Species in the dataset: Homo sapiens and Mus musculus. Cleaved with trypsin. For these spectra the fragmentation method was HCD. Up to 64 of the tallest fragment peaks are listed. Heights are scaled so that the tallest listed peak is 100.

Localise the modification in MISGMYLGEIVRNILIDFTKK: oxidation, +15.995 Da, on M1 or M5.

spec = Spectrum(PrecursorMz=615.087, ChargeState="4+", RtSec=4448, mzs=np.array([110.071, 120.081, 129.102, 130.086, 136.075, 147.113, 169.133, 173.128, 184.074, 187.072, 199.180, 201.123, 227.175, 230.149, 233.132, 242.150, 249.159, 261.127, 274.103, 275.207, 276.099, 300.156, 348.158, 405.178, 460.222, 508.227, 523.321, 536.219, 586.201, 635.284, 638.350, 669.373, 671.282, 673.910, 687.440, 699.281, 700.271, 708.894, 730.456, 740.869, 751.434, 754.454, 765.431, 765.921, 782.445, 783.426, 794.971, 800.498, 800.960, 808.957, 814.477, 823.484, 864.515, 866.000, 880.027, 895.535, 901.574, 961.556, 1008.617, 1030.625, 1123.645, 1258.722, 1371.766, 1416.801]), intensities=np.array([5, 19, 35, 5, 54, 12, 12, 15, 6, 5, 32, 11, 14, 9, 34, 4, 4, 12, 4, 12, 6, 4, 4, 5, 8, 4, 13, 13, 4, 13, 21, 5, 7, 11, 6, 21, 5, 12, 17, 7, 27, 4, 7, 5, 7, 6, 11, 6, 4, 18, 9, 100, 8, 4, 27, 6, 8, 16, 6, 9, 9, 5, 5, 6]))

There is a fit between b2 at 261.127, b3 at 348.158 and b4 at 405.178 and M1, and none between b2 at 261.127, b3 at 348.158 and b4 at 405.178 and M5. Localized to M1: M[Oxidation]ISGMYLGEIVRNILIDFTKK.

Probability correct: 0.99
Interpreted peaks: {"120.081": "imm F", "129.102": "y1-H2O", "130.086": "y1-NH3", "136.075": "imm Y", "147.113": "y1", "173.128": "internal IS-CO", "187.072": "internal GE", "199.180": "internal IL-CO", "201.123": "internal IS", "227.175": "internal IL", "230.149": "internal TK", "233.132": "a2", "261.127": "b2", "275.207": "y2", "276.099": "internal SGM", "300.156": "internal LGE", "348.158": "b3", "405.178": "b4", "508.227": "a5", "523.321": "y4", "536.219": "b5", "635.284": "b6-CH4SO", "638.350": "y5", "673.910": "y11²⁺", "699.281": "b6", "730.456": "y12²⁺", "740.869": "b13²⁺", "751.434": "y6", "794.971": "y13²⁺", "814.477": "y14-H2O²⁺", "823.484": "y14²⁺", "864.515": "y7", "880.027": "y15²⁺", "961.556": "y16²⁺"}